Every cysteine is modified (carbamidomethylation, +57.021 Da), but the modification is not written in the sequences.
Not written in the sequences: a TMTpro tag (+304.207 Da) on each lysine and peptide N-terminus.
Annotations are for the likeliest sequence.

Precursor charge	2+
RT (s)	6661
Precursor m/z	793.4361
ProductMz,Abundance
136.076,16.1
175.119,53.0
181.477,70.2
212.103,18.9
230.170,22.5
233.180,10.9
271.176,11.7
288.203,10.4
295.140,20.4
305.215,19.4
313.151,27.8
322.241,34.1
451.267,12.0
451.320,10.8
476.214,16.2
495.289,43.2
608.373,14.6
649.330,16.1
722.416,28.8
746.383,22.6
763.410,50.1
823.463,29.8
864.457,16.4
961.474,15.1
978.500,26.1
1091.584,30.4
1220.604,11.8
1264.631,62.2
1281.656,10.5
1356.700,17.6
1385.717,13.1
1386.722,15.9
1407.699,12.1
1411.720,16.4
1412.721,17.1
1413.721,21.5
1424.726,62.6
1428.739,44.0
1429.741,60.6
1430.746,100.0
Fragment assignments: 175.119 -> y1 +R; 288.203 -> y2 +L; 451.267 -> y3 +Y; 763.410 -> y6 +PNT; 864.457 -> y7 +T; 978.500 -> y8 +N; 1091.584 -> y9 +L; 495.289 -> b1 +W[+3.9949]; 608.373 -> b2 +L; 722.416 -> b3 +N; 823.463 -> b4 +T; 271.176 -> y2-NH3; 649.330 -> y5-NH3; 746.383 -> y6-NH3; 961.474 -> y8-NH3; 295.140 -> int. NTP-H2O; 313.151 -> int. NTP; 476.214 -> int. PNTY; 136.076 -> imm. Y; 305.215 -> tag ion
Assignment: W[+3.9949]LNTPNTYLR [0.90]
PTMs: oxidation to kynurenine on W1
Molecular formula: C66[13C]7H113N17[15N]2O20
Error: -0.5 ppm
Matched intensity: 43%
Cleavages seen: 7 of 9

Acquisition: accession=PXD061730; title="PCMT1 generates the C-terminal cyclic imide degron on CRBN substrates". The study covers Homo sapiens and Mus musculus. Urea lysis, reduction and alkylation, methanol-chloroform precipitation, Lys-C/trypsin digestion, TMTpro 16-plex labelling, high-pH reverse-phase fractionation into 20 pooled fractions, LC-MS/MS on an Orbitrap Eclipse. Sample conditions: run type: fraction series; material: hippocampus; tmt channels: wild type and Crbn knockout mice (4 each); fraction: 10. Proteolysis: trypsin. The spectra come from Orbitrap Eclipse, and fragmentation was by HCD.